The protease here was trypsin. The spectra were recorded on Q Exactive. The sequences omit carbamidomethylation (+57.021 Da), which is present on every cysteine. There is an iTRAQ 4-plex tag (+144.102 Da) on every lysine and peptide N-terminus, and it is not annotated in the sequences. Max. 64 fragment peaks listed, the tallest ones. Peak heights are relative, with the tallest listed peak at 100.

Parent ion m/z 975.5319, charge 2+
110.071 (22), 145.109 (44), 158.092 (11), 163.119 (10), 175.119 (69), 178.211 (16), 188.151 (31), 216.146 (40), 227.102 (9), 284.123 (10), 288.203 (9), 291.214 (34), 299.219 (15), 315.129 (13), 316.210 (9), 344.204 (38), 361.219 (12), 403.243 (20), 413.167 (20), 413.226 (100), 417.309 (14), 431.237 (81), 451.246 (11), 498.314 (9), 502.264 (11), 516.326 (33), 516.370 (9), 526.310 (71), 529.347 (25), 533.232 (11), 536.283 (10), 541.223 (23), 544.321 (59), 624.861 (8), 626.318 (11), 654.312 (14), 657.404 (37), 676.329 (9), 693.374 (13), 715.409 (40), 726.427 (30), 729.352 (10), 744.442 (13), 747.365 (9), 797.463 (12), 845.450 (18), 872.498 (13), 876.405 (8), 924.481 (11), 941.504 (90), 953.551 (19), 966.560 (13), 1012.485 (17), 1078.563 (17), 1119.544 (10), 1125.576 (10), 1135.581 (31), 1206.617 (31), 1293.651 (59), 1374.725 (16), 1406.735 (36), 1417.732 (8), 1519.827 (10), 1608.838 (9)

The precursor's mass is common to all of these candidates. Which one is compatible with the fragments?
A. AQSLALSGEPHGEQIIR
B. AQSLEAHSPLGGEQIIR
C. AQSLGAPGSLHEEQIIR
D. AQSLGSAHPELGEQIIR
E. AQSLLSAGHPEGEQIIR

E: AQSLLSAGHPEGEQIIR. The number of matched b and y ions is 13 for A, 10 for B, 10 for C, 10 for D and 18 for E.

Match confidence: 99%
Fragment assignments:
ion	m/z
y1	175.119
y2	288.203
y4	529.347
y6	715.409
y8	941.504
y9	1078.563
y10	1135.581
y11	1206.617
y12	1293.651
y13	1406.735
y14	1519.827
b1	216.146
b2	344.204
b3	431.237
b4	544.321
b5	657.404
b6	744.442
b8	872.498
y1-NH3	158.092
y8-NH3	924.481
b3-H2O	413.226
b4-H2O	526.310
b6-H2O	726.427
b7-H2O	797.463
a1	188.151
a2	316.210
a3	403.243
a4	516.326
int(PE)	227.102
int(PEG)	284.123
int(GEQ)	315.129
int(PEGE)	413.167
int(PEGEQ)	541.223
int(PEGEQI)	654.312
Imm-H	110.071
cleaved tag	145.109